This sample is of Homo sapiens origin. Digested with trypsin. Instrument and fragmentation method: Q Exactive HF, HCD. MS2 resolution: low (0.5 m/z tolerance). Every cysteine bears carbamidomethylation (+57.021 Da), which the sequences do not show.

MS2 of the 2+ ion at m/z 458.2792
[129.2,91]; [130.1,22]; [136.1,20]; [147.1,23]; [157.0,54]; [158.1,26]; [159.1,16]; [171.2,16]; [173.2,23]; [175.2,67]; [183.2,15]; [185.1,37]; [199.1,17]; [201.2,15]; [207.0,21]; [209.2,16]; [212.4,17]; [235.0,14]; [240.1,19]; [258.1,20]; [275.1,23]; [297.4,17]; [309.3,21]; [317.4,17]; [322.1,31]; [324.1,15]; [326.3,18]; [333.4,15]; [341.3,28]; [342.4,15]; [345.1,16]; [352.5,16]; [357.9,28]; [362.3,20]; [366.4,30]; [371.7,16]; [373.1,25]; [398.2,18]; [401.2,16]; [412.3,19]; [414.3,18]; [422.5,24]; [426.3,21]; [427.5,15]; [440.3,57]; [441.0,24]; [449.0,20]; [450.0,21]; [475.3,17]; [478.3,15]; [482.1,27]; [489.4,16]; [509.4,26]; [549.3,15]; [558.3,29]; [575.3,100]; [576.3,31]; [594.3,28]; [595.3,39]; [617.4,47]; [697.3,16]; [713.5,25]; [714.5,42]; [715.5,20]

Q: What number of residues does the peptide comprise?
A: 8 residues in total.

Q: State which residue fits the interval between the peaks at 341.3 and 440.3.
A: That is a gap of 99.0, so it matches valine (V) (residue mass 99.1).

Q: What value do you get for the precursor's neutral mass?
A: The expression (m/z − 1.00728) × 2 evaluates to 914.544 Da.

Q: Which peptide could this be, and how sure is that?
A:
#1 RIAVGPFR (strong)

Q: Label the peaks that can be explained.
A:
129.2 a1
157.0 y1-18
175.2 y1
322.1 y2
341.3 b3
401.2 y3-18
440.3 b4
575.3 y5
576.3 y5 13C
594.3 b6